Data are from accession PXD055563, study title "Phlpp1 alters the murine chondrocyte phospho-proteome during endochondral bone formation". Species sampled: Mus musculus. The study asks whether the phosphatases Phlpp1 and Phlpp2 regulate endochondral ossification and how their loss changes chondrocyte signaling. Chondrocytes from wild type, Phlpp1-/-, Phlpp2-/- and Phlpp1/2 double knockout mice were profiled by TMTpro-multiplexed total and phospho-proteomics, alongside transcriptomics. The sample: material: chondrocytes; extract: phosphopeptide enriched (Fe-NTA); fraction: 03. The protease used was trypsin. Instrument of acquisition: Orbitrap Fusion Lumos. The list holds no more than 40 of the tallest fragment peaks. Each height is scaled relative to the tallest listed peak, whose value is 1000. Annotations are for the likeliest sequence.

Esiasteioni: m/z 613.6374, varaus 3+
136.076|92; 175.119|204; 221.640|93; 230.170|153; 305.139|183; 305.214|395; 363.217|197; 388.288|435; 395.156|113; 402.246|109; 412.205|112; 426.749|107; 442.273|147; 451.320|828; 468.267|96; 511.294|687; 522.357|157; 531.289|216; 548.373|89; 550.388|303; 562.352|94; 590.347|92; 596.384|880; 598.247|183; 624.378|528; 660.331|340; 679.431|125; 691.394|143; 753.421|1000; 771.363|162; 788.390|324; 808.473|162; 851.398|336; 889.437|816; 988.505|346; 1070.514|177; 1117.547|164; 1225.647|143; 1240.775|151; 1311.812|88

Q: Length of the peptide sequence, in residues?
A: Number of residues: 12.

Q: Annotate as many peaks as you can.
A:
y1: 175.119
y3: 402.246
y4: 531.289
y5: 660.331
y6: 788.390
y7: 889.437
y8: 988.505
y9: 1117.547
b1: 442.273
b1 2+: 221.640
b2 2+: 305.139
b4: 851.398
y6-NH3: 771.363
b2-H3PO4: 511.294
b3-H3PO4: 624.378
b4-H3PO4: 753.421
b5-H3PO4 2+: 426.749
cleaved tag: 305.214

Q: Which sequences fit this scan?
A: [TMTpro]-HS[Phospho]LEVTQEEVQR [near certain]

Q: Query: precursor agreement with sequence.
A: +0.4 ppm, based on a calculated m/z of 613.6371.

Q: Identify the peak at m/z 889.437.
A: Peak m/z 889.437 -> y7: the last 7 residues (TQEEVQR), charge 1+.

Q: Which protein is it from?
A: Microtubule-associated serine/threonine-protein kinase 4 (Mast4, Q811L6), residues 1464 to 1475.